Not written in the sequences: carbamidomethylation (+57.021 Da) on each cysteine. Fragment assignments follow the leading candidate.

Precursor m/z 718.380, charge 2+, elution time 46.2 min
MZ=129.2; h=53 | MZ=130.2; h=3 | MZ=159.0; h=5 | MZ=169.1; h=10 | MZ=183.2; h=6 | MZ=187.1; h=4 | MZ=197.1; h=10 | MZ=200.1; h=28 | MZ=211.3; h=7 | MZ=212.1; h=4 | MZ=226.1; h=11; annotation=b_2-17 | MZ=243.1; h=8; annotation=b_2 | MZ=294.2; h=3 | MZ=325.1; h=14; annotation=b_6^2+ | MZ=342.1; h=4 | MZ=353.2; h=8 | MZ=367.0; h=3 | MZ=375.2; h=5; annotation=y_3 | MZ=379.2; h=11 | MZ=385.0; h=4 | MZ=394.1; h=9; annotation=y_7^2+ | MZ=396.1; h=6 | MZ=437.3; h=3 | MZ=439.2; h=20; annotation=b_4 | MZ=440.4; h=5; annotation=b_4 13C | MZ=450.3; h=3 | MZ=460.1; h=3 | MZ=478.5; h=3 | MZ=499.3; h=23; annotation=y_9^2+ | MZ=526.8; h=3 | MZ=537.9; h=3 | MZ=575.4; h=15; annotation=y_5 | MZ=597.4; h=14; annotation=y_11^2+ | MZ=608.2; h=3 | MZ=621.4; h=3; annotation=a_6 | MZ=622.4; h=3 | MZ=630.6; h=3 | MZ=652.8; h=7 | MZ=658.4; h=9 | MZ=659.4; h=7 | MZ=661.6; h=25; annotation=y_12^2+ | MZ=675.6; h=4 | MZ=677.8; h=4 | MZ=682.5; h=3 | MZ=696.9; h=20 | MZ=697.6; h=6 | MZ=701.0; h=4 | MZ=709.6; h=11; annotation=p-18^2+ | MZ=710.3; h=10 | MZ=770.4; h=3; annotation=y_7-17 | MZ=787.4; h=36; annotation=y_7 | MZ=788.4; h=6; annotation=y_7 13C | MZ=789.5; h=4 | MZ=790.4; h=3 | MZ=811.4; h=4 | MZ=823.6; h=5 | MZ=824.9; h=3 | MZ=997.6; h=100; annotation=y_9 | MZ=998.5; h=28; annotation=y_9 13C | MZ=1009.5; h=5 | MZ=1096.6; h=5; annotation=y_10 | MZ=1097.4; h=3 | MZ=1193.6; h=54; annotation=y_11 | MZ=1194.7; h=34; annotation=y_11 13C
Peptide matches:
  [Carbamyl]-AKPVPIPDAEAER: moderate, 65%
  AK[Carbamyl]PVPIPDAEAER: very weak, 20%
These differ only in where the modification sits.
Protein match: Transcription termination/antitermination protein NusG (nusG, A0A1S1P0P0)
Position in protein: 94-106
Observed mass: 1434.745 Da

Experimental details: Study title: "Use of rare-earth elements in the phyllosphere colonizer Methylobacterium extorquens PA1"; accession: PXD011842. Sample source (organism): Methylorubrum extorquens PA1. Recorded for this sample: strain: PA1; material: bacterial cells. Protein cleavage by trypsin. The mass spectrometer used was Orbitrap Fusion, with HCD as the fragmentation method. Fragment masses are of low resolution, good to about 0.5 m/z.